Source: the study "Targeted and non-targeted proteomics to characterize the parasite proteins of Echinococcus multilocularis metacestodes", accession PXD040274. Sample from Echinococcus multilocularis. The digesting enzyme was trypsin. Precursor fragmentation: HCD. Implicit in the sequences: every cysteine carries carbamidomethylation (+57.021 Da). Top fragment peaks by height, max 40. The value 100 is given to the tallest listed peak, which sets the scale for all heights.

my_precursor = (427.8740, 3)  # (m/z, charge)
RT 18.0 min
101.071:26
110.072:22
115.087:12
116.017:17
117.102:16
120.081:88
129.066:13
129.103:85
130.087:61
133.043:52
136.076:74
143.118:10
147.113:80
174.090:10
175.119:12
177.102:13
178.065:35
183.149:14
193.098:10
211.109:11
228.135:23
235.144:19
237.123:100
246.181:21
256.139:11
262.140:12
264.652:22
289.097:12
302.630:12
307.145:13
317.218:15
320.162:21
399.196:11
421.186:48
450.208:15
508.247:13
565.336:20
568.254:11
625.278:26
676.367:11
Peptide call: CGKPITGFGGCK
Match probability: 90%
Alternatives: none found
Explained intensity: 42% | Observed mass: 1280.600 Da | Stretches of unproven order: C1-T6
Identified fragments: y1 147.113 | y2 307.145 | y4 421.186 | y5 568.254 | y6 625.278 | y1-H2O 129.103 | y1-NH3 130.087 | a1 133.043 | imm F 120.081